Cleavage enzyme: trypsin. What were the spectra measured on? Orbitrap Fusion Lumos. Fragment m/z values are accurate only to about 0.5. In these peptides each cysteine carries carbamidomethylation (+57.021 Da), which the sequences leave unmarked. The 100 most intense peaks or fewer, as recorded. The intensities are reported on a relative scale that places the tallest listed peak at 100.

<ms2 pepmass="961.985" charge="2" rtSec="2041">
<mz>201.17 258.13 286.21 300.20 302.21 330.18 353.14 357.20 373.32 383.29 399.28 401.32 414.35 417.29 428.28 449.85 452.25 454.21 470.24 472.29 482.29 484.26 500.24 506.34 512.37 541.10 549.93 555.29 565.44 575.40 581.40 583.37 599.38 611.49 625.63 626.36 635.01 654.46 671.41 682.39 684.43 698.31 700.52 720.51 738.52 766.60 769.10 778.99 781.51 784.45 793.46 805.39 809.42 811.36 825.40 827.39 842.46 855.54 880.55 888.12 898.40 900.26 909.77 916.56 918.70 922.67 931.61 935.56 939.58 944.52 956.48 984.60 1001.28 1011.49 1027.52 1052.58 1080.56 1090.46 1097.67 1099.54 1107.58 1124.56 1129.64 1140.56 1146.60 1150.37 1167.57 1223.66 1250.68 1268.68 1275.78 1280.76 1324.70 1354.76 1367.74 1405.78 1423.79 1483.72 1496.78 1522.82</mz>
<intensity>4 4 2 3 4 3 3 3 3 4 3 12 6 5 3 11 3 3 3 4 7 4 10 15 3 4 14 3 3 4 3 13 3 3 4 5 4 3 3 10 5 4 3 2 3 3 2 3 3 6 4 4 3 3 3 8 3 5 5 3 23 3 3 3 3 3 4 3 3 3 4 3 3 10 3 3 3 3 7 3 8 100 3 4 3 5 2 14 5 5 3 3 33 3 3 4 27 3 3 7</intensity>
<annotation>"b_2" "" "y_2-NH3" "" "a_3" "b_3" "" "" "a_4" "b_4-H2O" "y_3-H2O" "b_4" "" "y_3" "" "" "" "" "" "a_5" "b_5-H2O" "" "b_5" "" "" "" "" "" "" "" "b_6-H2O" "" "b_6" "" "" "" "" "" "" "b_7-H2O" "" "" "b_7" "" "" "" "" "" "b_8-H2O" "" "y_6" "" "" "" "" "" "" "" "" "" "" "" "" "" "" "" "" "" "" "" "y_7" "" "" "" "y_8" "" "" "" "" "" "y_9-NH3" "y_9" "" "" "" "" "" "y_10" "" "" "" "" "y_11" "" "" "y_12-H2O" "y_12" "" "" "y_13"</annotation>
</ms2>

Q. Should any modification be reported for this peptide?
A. No, none.

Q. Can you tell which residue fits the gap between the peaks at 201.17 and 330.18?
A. The gap amounts to 129.01; the matching residue is glutamate (E) at residue mass 129.04.

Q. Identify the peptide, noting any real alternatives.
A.
1) VTEAVVTVPAYFNDNQR, 99%

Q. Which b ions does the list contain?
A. b2, b3, b4, b5, b6 and b7.

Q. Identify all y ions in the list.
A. y3, y6, y7, y8, y9, y10, y11, y12 and y13.